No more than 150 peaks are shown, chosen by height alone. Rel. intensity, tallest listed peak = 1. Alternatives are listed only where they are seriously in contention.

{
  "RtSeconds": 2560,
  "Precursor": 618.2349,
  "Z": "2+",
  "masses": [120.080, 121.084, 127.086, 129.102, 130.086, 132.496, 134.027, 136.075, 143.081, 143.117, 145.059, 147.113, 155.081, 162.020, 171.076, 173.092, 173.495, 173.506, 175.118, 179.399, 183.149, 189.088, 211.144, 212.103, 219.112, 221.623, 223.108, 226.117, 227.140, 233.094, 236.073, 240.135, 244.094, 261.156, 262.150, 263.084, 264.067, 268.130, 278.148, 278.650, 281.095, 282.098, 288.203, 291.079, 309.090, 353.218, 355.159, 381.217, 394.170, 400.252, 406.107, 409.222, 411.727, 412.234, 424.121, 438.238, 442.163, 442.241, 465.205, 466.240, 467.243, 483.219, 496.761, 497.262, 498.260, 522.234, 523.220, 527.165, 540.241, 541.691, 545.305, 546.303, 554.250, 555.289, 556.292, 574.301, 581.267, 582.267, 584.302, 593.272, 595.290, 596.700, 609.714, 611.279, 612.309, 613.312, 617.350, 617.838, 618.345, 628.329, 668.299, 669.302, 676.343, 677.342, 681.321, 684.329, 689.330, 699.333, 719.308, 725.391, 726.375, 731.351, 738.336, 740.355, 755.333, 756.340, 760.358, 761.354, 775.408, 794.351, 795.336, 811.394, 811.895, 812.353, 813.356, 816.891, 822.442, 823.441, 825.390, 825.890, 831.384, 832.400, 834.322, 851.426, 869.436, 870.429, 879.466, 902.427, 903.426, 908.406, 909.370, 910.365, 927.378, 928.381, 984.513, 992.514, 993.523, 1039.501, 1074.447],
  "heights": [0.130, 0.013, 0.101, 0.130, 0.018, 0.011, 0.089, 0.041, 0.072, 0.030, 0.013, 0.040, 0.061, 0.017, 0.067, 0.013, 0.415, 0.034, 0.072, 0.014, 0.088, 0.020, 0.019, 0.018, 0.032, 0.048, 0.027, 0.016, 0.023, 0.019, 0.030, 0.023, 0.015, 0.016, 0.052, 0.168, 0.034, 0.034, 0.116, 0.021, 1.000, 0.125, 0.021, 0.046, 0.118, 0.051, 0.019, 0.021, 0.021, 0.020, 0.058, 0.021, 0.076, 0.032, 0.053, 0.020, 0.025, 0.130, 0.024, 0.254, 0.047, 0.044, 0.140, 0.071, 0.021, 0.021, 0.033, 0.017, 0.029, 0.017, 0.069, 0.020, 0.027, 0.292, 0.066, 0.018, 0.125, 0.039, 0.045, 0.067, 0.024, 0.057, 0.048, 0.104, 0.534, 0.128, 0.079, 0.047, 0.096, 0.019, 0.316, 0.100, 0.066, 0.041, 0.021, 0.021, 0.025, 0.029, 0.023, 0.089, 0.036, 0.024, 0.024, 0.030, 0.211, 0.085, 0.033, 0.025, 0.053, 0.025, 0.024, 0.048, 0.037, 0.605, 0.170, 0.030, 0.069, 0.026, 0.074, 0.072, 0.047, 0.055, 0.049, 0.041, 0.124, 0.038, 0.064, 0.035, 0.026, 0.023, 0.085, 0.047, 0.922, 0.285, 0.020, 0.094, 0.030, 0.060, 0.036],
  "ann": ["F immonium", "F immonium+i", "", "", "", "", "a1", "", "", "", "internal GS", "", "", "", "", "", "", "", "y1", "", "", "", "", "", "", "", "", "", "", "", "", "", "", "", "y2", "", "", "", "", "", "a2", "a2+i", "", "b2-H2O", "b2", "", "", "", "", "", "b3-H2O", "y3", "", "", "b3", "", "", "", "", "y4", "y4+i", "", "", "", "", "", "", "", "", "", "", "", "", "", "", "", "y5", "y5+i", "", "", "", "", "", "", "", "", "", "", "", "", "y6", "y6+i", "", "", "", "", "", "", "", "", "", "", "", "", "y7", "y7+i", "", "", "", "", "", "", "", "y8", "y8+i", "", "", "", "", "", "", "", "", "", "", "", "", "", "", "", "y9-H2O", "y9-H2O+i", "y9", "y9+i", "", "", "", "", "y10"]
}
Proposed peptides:
1) C[+58.0055]FDGSSDGFSR (confidence 0.99)
Error: -0.7 ppm
Share of listed intensity explained: 46%
Bond coverage: 10 of 10
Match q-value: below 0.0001
Neutral mass: 1234.455 Da

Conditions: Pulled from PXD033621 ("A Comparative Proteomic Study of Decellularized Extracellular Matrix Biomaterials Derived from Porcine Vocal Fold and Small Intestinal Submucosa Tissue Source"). Organism of origin: Sus scrofa. Sample details: material: vocal fold; treatment: native (not decellularized). The digesting enzyme was trypsin. Acquisition was done on Orbitrap Fusion.